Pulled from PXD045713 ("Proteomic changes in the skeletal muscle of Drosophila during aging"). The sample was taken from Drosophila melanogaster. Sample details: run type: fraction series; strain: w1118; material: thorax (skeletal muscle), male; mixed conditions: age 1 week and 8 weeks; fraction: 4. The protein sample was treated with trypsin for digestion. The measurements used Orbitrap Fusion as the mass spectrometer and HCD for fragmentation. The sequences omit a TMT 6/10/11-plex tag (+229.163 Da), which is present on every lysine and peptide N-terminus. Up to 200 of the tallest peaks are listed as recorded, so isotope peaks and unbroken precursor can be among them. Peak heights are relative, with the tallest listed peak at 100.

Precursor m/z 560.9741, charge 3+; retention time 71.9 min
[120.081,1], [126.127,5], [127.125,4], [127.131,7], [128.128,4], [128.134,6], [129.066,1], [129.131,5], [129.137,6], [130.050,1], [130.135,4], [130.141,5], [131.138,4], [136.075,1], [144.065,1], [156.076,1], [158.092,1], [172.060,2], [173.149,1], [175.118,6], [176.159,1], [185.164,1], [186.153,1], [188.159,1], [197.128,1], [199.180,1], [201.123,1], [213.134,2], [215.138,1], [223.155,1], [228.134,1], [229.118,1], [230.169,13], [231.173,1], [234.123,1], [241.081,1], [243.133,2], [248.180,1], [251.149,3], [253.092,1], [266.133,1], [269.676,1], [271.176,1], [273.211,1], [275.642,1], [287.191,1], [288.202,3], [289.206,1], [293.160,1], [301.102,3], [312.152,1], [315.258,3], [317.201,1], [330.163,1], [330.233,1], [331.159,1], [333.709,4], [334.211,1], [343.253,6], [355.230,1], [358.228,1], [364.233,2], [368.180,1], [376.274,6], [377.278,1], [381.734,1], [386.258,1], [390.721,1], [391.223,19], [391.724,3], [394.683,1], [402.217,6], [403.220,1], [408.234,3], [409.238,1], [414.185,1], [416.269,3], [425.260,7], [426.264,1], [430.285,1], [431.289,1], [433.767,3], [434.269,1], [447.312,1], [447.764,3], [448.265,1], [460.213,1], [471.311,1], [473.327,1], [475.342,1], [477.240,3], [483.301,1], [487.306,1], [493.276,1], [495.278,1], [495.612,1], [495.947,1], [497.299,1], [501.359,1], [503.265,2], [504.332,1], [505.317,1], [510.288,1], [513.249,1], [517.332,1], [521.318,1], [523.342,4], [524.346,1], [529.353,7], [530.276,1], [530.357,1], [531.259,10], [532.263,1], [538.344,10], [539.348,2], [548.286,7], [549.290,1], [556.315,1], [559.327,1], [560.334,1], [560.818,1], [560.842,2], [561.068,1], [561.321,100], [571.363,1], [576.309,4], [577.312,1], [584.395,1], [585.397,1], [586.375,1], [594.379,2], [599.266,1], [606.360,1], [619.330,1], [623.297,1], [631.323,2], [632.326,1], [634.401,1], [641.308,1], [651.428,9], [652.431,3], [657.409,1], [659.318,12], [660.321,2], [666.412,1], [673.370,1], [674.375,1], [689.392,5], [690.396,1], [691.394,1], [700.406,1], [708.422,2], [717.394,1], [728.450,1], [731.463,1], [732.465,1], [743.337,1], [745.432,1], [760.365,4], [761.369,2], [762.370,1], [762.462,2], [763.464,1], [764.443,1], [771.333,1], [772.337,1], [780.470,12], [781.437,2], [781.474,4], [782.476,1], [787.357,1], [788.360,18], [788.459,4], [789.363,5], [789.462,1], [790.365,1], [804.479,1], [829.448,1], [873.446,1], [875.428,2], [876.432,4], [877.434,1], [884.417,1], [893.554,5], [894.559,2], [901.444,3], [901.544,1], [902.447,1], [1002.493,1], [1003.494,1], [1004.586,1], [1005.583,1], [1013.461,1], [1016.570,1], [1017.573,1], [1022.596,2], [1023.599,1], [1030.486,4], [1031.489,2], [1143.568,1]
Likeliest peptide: GDEQELEILHLR
Probability: 0.99
PTMs: only the fixed ones
Chemical formula: C70[13C]4H122N19[15N]O24
Share of listed intensity explained: 47%
Cleavages seen: 11 of 11
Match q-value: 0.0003
Species: Drosophila melanogaster
Neutral mass: 1679.900 Da
Peak identities: 126.127 reporter; 127.125 reporter; 127.131 reporter; 128.128 reporter; 128.134 reporter; 129.131 reporter; 129.137 reporter; 130.135 reporter; 130.141 reporter; 131.138 reporter; 158.092 y1-NH3; 175.118 y1; 213.134 y3^2; 215.138 int EL-CO; 223.155 int LH-CO; 230.169 whole tag; 231.173 whole tag M+1; 243.133 int EL; 251.149 int LH; 269.676 y4^2; 271.176 y2-NH3; 287.191 b1; 288.202 y2; 289.206 y2 M+1; 364.233 int ILH; 381.734 y6-H2O^2; 402.217 b2; 403.220 b2 M+1; 408.234 y3-NH3; 409.238 y3-NH3 M+1; 425.260 y3; 426.264 y3 M+1; 493.276 int EILH; 503.265 a3; 513.249 b3-H2O; 521.318 y4-NH3; 531.259 b3; 532.263 b3 M+1; 538.344 y4; 539.348 y4 M+1; 631.323 a4; 632.326 a4 M+1; 634.401 y5-NH3; 641.308 b4-H2O; 651.428 y5; 652.431 y5 M+1; 659.318 b4; 660.321 b4 M+1; 760.365 a5; 761.369 a5 M+1; 762.370 a5 M+2; 762.462 y6-H2O; 763.464 y6-H2O M+1; 771.333 b5-NH3; 772.337 b5-NH3 M+1; 780.470 y6; 781.474 y6 M+1; 782.476 y6 M+2; 788.360 b5; 789.363 b5 M+1; 790.365 b5 M+2; 873.446 a6; 884.417 b6-NH3; 893.554 y7; 894.559 y7 M+1; 901.444 b6; 902.447 b6 M+1; 1002.493 a7; 1003.494 a7 M+1; 1004.586 y8-H2O; 1005.583 y8-H2O M+1; 1013.461 b7-NH3; 1022.596 y8; 1023.599 y8 M+1; 1030.486 b7; 1031.489 b7 M+1; 1143.568 b8
Probable second peptide in the scan: SVIHDIVLVGGSTR [z=3] - 416.269 b2; 477.240 y5; 529.353 b3; 576.309 y6; 666.412 b4; 689.392 y7; 781.437 b5; 788.459 y8; 901.544 y9; 1016.570 y10